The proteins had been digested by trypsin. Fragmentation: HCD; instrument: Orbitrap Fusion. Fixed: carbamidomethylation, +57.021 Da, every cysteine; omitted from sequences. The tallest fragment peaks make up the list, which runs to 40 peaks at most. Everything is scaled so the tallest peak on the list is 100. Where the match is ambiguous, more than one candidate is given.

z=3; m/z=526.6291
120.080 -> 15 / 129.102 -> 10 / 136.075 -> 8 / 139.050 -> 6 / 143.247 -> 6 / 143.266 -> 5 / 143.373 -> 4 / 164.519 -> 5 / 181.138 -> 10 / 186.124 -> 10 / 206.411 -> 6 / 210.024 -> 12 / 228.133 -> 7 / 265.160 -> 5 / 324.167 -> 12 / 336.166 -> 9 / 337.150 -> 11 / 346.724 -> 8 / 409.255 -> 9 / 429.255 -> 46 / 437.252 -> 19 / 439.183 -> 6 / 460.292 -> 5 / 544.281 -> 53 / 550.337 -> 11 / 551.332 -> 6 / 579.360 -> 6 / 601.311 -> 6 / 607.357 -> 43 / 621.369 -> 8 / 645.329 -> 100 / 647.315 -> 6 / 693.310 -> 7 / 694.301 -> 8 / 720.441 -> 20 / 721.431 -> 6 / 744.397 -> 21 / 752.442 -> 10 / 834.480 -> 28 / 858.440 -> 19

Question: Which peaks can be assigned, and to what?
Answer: y1 = 181.138, y3 = 429.255, y4 = 544.281, y5 = 645.329, y6 = 744.397, y7 = 858.440, b3 = 324.167, b4 = 437.252, b5 = 550.337, b6 = 607.357, b7 = 720.441, b8 = 834.480, y2-NH3 = 265.160, a4 = 409.255, a6 = 579.360, internal IN = 228.133, Imm-F = 120.080

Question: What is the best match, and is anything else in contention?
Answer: VSHLLGINVTDFTR[Label:13C(6)]
Estimated probability: 0.99